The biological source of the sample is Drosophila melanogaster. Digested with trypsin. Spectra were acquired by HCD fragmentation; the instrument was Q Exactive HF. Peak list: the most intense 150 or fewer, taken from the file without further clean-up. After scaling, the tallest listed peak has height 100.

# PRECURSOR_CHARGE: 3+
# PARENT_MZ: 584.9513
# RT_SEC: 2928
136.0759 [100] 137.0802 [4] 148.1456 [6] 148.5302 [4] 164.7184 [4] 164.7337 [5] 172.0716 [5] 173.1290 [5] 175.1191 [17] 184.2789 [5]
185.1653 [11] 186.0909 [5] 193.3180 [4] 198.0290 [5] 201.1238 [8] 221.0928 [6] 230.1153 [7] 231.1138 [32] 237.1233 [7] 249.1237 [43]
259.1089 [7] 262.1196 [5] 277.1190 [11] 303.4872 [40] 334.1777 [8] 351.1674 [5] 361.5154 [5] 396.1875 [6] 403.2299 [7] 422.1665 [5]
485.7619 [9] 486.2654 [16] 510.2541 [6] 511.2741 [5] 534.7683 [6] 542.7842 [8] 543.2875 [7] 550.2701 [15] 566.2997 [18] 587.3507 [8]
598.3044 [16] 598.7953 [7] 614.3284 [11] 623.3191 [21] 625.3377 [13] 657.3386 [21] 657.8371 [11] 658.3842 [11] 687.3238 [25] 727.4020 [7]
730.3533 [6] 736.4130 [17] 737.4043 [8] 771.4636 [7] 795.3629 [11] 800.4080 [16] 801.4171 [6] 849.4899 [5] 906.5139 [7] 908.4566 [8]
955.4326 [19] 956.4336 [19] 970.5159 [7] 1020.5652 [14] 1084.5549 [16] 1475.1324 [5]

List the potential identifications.
  EFYTQNGLLHM[+15.9949]LDR (prob. 99%)

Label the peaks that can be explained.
{"136.08": "imm. Y", "249.12": "a2+", "687.32": "y5+", "657.34": "y11++", "736.41": "y6-CH4SO+", "175.12": "y1+", "800.41": "y6+", "598.30": "y10-NH3++", "1084.55": "y9+", "486.27": "y4-CH4SO+", "550.27": "y4+", "1020.57": "y9-CH4SO+", "625.34": "y11-CH4SO++", "277.12": "b2+", "657.84": "y11++ M+1", "485.76": "y8++", "542.78": "y9++", "230.12": "internal-TQ", "906.51": "y8-CH4SO+", "259.11": "b2-H2O+", "970.52": "y8+", "543.29": "y9++ M+1", "403.23": "y3+", "730.35": "y12-NH3++", "801.42": "y6+ M+1", "172.07": "internal-NG", "849.49": "y7-CH4SO+", "422.17": "b3-H2O+", "511.27": "internal-LLHM[+15.9949]", "137.08": "imm. Y M+1"}

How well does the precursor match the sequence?
That is an error of +1.1 ppm, since the calculated m/z is 584.9506.